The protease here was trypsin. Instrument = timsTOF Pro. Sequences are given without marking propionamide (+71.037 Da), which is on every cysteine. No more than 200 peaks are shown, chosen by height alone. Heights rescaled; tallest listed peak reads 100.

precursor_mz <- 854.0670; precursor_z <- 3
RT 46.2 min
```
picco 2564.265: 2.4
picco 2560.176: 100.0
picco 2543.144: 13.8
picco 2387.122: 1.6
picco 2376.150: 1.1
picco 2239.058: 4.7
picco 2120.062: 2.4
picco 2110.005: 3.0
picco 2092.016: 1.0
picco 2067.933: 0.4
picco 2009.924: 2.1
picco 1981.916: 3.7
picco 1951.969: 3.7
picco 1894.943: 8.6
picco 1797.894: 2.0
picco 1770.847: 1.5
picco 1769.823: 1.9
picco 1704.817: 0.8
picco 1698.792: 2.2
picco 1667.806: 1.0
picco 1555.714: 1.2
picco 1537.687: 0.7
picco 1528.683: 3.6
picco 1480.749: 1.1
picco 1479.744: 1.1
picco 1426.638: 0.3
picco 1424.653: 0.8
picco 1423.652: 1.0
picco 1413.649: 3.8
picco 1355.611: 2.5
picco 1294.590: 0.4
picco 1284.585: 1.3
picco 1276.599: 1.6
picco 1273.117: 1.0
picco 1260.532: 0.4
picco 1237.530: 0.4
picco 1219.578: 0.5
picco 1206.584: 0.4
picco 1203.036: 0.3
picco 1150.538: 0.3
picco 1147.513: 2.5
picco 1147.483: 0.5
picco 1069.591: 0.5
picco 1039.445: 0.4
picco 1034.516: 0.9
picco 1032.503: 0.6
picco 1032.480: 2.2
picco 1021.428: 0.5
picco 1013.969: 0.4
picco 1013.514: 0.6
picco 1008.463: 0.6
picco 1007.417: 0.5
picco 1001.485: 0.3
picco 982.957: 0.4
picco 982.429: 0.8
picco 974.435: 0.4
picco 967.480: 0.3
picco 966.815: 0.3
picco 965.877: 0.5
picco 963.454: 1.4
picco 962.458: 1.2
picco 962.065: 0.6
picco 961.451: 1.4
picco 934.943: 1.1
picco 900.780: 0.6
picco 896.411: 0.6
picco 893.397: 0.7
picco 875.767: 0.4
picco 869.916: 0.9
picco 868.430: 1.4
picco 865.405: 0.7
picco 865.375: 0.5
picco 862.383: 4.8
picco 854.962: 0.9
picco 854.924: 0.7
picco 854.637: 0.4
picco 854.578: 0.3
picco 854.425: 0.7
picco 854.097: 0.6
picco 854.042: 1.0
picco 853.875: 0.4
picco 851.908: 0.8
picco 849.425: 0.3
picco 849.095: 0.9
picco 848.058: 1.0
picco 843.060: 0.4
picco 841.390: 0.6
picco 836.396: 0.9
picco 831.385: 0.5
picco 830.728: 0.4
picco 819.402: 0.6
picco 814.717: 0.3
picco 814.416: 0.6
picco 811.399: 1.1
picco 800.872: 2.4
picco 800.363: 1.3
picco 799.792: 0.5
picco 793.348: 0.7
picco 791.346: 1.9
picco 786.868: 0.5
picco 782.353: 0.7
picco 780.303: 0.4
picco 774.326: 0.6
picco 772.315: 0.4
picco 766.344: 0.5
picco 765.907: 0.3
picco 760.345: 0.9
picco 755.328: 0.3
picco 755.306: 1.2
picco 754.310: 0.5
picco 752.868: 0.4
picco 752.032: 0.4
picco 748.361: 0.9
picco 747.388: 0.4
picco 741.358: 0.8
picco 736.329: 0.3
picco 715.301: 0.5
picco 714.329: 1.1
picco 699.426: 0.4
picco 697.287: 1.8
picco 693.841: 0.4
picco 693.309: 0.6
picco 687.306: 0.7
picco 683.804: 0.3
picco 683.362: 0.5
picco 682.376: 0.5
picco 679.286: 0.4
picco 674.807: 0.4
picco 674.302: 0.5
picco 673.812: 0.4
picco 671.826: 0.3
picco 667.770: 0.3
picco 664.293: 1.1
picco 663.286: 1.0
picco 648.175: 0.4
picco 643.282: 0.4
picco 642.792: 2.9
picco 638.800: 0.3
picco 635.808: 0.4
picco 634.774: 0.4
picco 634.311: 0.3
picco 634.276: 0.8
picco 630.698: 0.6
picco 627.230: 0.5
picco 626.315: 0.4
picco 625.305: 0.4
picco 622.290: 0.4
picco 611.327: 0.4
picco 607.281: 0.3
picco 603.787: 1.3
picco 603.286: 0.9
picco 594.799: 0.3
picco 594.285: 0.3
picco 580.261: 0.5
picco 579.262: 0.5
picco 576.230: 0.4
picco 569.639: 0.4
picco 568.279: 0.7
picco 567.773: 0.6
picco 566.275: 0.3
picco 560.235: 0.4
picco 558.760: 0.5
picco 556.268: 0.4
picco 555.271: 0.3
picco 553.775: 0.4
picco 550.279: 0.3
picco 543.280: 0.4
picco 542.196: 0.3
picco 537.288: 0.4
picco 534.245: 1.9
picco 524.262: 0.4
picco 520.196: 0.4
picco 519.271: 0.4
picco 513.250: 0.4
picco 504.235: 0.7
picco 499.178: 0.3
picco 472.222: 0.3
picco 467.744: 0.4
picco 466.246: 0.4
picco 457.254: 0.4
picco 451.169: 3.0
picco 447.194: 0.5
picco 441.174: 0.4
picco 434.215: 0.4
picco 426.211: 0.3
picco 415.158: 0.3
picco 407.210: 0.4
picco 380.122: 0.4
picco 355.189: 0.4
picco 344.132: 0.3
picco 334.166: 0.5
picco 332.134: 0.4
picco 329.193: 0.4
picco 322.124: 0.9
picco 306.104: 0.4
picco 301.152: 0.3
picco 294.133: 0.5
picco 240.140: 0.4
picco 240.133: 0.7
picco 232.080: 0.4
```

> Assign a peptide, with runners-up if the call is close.
CFEKNEAIQAAHDAVAQEGQCR
Certainty: 0.99

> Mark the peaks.
y4 at 534.245; y5 at 663.286; y6 at 791.346; y7 at 862.383; y8 at 961.451; y9 at 1032.480; y10 at 1147.513; y11 at 1284.585; y11^2 at 642.792; y12 at 1355.611; y13 at 1426.638; y15 at 1667.806; y16^2 at 869.916; y18 at 1981.916; y19 at 2110.005; y20 at 2239.058; b2 at 322.124; b3 at 451.169; b4 at 579.262; b5 at 693.309; b7^2 at 447.194; b10^2 at 603.286; b11 at 1276.599; b11^2 at 638.800; b12 at 1413.649; b13 at 1528.683; b14^2 at 800.363; b15 at 1698.792; b16 at 1769.823; b18^2 at 1013.969; y6-NH3 at 774.326; y8-H2O^2 at 472.222; y11-NH3^2 at 634.276; y14-NH3 at 1537.687; y19-H2O at 2092.016; b9-H2O^2 at 558.760; b10-H2O^2 at 594.285; b15-NH3^2 at 841.390; parent-H2O^3 at 848.058; parent at 2560.176; b10^2 iso1 at 603.787; y11-NH3^2 iso1 at 634.774; b14^2 iso1 at 800.872; y8 iso1 at 962.458; y8 iso2 at 963.454

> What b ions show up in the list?
b2, b3, b4, b5, b7, b10, b11, b12, b13, b14, b15, b16 and b18.

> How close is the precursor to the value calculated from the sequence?
The mass error is +7.7 ppm, as the calculated m/z is 854.0604.

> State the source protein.
Ubiquitin carboxyl-terminal hydrolase isozyme L1 (UCHL1, P09936), residues 132 to 153.

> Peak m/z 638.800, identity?
m/z 638.800 is b11^2: the first 11 residues (CFEKNEAIQAA), charge 2+.